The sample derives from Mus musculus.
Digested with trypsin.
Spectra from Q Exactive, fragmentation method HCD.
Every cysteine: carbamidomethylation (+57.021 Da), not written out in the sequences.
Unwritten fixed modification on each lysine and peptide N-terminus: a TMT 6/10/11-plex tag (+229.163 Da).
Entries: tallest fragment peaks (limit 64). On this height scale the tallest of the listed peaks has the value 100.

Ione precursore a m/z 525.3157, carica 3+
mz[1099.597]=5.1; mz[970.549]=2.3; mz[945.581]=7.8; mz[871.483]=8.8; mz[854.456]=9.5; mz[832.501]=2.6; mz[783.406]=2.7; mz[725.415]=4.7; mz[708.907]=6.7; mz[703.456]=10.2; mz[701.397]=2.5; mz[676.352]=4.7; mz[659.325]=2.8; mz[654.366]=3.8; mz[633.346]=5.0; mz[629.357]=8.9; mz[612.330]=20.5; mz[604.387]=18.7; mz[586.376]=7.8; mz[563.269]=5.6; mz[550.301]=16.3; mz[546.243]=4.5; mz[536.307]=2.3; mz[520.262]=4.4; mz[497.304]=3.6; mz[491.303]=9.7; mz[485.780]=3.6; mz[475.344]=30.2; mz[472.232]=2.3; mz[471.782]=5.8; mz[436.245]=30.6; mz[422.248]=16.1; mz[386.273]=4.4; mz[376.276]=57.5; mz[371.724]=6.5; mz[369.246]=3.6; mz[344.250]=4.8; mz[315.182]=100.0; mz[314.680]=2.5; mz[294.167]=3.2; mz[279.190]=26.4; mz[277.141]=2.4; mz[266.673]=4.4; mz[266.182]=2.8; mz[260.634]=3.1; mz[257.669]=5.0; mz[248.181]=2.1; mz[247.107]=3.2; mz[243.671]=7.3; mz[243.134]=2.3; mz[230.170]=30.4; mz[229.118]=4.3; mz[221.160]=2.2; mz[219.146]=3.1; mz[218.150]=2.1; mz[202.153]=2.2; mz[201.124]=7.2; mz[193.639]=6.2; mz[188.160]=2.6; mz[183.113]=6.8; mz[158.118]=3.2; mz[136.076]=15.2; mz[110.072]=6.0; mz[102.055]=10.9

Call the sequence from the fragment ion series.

Precursor neutral mass is 1572.925 Da (m/z 525.3157, charge state 3+).

The y series goes from the C-terminus, and its starting value is water plus a proton (19.018):
y1 376.276: +357.258 = K(+229.16)
y2 475.344: +99.068 = V
y3 604.387: +129.043 = E
y4 703.456: +99.069 = V
y5 832.501: +129.045 = E
y6 945.581: +113.080 = L/I
From the final y ion to the whole peptide (MH+): 628.35 = an unread stretch

Take a proton (1.007) as the start and read the b series from the N-terminus:
b1 386.273: +385.266 = R with the terminal +229.16
b3 629.357: +243.084 = tentatively D + Q, or E + N, or G + W, order unknown
b5 871.483: +242.126 = tentatively E + L/I, order unknown
b6 970.549: +99.066 = V
b7 1099.597: +129.048 = E
From the end of the b ladder to the whole peptide (MH+, less water): 456.32 = tentatively K(+229.16) + V, order unknown

The steps fix R[243.084]LEVEVK, where a mass stands for residues that they leave open. L stands for leucine or isoleucine, which have the same mass.

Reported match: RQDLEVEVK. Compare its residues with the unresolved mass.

243.084 = QD (calculated 243.086)
Its calculated mass is 1572.924 Da, and the precursor gives 1572.925.

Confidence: confident, 99%
Fragment assignments: immonium E at 102.055 | b1++ at 193.639 | internal DL-CO at 201.124 | internal DL at 229.118 | intact tag at 230.170 | internal LE at 243.134 | b2++ at 257.669 | b3++ at 315.182 | b4++ at 371.724 | y1 at 376.276 | b1 at 386.273 | b5++ at 436.245 | y2 at 475.344 | b6++ at 485.780 | b2-NH3 at 497.304 | b7++ at 550.301 | y3-H2O at 586.376 | y3 at 604.387 | b3-NH3 at 612.330 | b3 at 629.357 | y4 at 703.456 | b4-NH3 at 725.415 | y5 at 832.501 | b5-NH3 at 854.456 | b5 at 871.483 | y6 at 945.581 | b6 at 970.549 | b7 at 1099.597